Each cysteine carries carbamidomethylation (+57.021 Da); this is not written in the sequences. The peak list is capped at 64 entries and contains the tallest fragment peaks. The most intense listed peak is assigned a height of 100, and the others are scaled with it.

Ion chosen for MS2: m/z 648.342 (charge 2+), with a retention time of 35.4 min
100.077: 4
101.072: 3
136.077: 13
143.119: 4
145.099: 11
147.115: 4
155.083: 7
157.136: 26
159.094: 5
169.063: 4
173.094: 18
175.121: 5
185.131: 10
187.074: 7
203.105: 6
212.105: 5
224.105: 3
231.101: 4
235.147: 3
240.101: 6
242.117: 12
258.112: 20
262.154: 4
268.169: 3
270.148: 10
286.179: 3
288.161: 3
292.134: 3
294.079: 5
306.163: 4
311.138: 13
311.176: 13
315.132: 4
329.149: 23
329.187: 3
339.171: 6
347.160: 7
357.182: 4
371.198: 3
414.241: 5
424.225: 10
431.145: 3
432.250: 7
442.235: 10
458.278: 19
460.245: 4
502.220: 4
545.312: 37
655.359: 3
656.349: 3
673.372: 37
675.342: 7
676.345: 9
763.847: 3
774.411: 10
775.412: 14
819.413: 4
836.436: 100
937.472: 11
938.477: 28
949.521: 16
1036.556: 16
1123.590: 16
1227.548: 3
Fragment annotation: 175.121 = y1, 262.154 = y2, 458.278 = y4, 545.312 = y5, 673.372 = y6, 836.436 = y7, 949.521 = y8, 1036.556 = y9, 1123.590 = y10, 173.094 = b2, 347.160 = b4, 460.245 = b5, 655.359 = y6-H2O, 656.349 = y6-NH3, 819.413 = y7-NH3, 155.083 = b2-H2O, 242.117 = b3-H2O, 329.149 = b4-H2O, 442.235 = b5-H2O, 145.099 = a2, 432.250 = a5, 270.148 = int SSI-H2O, 288.161 = int SSI, 292.134 = int YQ, 371.198 = int SPVS, 101.072 = imm Q, 136.077 = imm Y
Best hit: ATSSIYQSPVSR (0.99)
Modified residues: none
Share of listed intensity explained: 59%
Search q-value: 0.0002
Taxon: Carnobacterium divergens
Precursor neutral mass: 1294.669 Da
Residues whose order the peaks leave open: A1-T2, P9-V10
Further peaks fit a co-eluting peptide: EGAVYVNDEAVK, charge 2, m/z 647.33; its peaks: 147.115 = y1, 187.074 = b2, 258.112 = b3, 357.182 = b4, 675.342 = y6, 774.411 = y7, 937.472 = y8

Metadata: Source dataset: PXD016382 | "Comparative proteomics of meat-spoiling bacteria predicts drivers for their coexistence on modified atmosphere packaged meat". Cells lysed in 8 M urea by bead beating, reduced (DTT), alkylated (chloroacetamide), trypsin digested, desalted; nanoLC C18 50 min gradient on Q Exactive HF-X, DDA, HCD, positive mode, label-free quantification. Sample details: material: bacterial cells; medium: meat simulation medium; time: exponential growth phase. Digest: trypsin. Instrument used: Q Exactive HF-X. Fragmentation used: HCD.